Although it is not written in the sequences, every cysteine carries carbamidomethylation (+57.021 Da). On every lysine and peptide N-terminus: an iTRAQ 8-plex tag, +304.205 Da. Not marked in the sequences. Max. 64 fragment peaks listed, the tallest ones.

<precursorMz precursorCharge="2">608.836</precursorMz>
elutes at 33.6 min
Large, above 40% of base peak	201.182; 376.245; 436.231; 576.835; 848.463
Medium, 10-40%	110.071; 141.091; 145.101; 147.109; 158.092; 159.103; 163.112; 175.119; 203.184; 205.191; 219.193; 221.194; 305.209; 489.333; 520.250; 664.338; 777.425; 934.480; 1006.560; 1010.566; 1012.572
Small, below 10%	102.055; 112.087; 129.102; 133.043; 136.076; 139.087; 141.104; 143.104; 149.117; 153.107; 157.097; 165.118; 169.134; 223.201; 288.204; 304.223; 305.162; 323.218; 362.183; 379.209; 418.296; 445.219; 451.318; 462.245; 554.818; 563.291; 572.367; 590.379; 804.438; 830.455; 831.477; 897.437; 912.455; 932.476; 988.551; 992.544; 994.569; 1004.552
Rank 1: ALTTM[Oxidation]GFR (prob. 90%)
PTMs: oxidation on M5 | Molecular formula: C46[13C]7H89N14[15N]O15S | Calculated monoisotopic mass: 1215.6588 Da | Share of listed intensity explained: 28% | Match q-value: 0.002 | Observed mass: 1215.657 Da | Order not shown by the fragments: T4-M5, G6-F7
Labelled peaks: 175.119 y_1, 379.209 y_3, 376.245 b_1, 489.333 b_2, 590.379 b_3, 158.092 y_1-NH3, 305.162 y_2-NH3, 362.183 y_3-NH3, 462.245 y_4-CH4SO, 563.291 y_5-CH4SO, 664.338 y_6-CH4SO, 777.425 y_7-CH4SO, 572.367 b_3-H2O, 576.835 p-CH4SO(2+), 112.087 imm. R-NH3, 305.209 intact tag

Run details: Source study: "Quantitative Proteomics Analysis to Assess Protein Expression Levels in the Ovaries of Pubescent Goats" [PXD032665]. Species: Capra hircus. Sample conditions: strain: Anhui white goat; material: ovary; itraq mix: prepubertal and pubertal ovaries. The digestion used trypsin. Run on Q Exactive HF.